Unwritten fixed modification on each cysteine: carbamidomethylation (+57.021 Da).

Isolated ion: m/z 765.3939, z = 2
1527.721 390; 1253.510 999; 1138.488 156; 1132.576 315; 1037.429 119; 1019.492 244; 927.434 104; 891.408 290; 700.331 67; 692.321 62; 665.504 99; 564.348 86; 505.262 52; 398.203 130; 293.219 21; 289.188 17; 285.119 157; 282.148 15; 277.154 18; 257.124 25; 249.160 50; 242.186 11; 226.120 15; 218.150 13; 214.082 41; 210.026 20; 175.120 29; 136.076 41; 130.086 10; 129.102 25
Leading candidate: (fo)-NAAIIKAEGESEAAK (confidence 0.85)
Elemental formula: C64H108N18O25
Monoisotopic mass: 1528.7733 Da
Explained intensity: 36%
Bond coverage: 8 of 14
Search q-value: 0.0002
From protein: Prohibitin (CHLRE_12g519350v5, A8J633)
Organism: Chlamydomonas reinhardtii
Neutral mass: 1528.773 Da
Residues whose order the peaks leave open: N1-A2, A7-E10, S11-E12, A14-K15
Fragment matches:
1527.721 390 (?); 1253.510 999 (?); 1138.488 156 (?); 1132.576 315 (y11); 1037.429 119 (?); 1019.492 244 (y10); 927.434 104 (?); 891.408 290 (y9); 700.331 67 (?); 692.321 62 (?); 665.504 99 (?); 564.348 86 (?); 505.262 52 (y5); 398.203 130 (b4); 293.219 21 (?); 289.188 17 (y3); 285.119 157 (b3); 282.148 15 (?); 277.154 18 (?); 257.124 25 (a3); 249.160 50 (?); 242.186 11 (?); 226.120 15 (?); 218.150 13 (y2); 214.082 41 (b2); 210.026 20 (?); 175.120 29 (?); 136.076 41 (?); 130.086 10 (y1-NH3); 129.102 25 (y1-H2O)

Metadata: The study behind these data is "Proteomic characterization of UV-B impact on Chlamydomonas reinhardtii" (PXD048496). Organism(s): Chlamydomonas reinhardtii. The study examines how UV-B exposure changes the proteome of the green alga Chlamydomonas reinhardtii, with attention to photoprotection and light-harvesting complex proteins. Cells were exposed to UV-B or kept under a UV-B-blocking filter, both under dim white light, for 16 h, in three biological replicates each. Cells disrupted with glass beads; membrane-enriched pellet solubilized in SDS/Laemmli, stacked in NuPAGE gel, in-gel trypsin digestion; nanoLC-MS/MS on a C18 column with 120-min gradient, Q Exactive HF, label-free. Recorded for this sample: material: cells, membrane-enriched pellet; treatment: UV-B; time: 16 h; medium: High Salt Medium. Protease for the digest: trypsin. The spectra were recorded on Q Exactive HF.